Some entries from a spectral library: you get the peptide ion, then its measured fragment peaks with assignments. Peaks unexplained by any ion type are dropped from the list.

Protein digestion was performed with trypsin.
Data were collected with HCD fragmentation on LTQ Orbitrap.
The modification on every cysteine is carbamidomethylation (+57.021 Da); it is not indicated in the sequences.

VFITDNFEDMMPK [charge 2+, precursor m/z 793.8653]
120.081	70% <immonium F>
129.103	9% <y_1-H2O>
147.113	10% <y_1>
187.144	11% <int IT-CO>
197.130	13% <int IT-H2O>
215.139	14% <int IT>
219.149	100% <a_2>
244.166	47% <y_2>
247.144	93% <b_2>
375.206	16% <y_3>
621.268	8% <y_5>
690.346	13% <b_6>
1011.429	11% <y_8>
1126.457	15% <y_9>
1227.506	57% <y_10>
1340.594	28% <y_11>
Match confidence: 0.90

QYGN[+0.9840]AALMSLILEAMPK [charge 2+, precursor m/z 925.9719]
129.102	13% <y_1-H2O>
136.075	16% <immonium Y>
147.113	12% <y_1>
187.073	9% <int N[+0.9840]A>
226.155	22% <y_2-H2O>
243.135	14% <int LE>
244.095	18% <int GN[+0.9840]A>
244.166	100% <y_2>
264.135	77% <a_2>
274.118	16% <b_2-H2O>
275.102	17% <b_2-NH3>
292.131	22% <b_2>
332.124	16% <b_3-NH3>
375.208	25% <y_3>
446.167	29% <b_4-H2O>
446.243	25% <y_4>
447.151	75% <b_4-NH3>
518.187	76% <b_5-NH3>
535.217	13% <b_5>
575.291	19% <y_5>
588.242	10% <b_6-H2O>
589.227	64% <b_6-NH3>
606.251	10% <b_6>
688.369	32% <y_6>
702.312	25% <b_7-NH3>
801.466	21% <y_7>
914.546	18% <y_8>
916.974	22% <precursor-H2O++>
917.474	29% <precursor-NH3++>
1001.572	43% <y_9>
1132.611	57% <y_10>
1145.561	13% <b_11-H2O>
1245.695	51% <y_11>
1316.722	25% <y_12>
1387.755	17% <y_13>
1459.703	10% <b_14-NH3>
1559.827	33% <y_15>
Match confidence: 0.98